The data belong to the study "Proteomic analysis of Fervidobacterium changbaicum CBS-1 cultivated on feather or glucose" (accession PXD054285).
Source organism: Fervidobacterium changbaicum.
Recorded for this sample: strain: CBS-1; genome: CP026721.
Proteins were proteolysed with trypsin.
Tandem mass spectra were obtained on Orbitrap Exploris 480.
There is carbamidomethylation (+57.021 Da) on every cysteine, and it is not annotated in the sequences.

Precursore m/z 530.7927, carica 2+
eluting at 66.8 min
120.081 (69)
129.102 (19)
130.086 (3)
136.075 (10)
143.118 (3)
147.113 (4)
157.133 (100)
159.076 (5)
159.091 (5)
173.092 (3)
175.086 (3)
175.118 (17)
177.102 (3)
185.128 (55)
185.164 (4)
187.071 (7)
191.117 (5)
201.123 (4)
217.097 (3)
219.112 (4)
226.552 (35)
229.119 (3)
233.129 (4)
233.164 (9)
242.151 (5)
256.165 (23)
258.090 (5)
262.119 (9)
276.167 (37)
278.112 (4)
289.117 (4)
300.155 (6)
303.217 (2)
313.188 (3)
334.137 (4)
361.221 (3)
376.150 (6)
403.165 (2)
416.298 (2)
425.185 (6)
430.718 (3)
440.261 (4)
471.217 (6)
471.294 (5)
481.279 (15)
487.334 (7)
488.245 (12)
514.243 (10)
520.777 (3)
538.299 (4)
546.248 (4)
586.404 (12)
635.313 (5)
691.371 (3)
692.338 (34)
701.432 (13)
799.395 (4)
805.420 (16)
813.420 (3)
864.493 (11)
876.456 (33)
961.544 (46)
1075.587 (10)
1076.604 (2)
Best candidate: AIALGFPDTR (confident)
PTMs: none; Elemental formula: C48H77N13O14; Mass error: -0.4 ppm; Matched intensity: 54%; Bond coverage: 7 of 9; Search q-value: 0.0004; Protein's organism: Fervidobacterium changbaicum; Precursor neutral mass: 1059.571 Da; Residues the ladder does not order: A1-I2, P7-D8
Fragment ions: 120.08 = immonium F, 157.13 = a2, 175.12 = y1, 185.13 = b2, 242.15 = int. ALG, 256.17 = b3, 276.17 = y2, 471.22 = y4-NH3, 488.25 = y4, 635.31 = y5, 692.34 = y6, 805.42 = y7, 876.46 = y8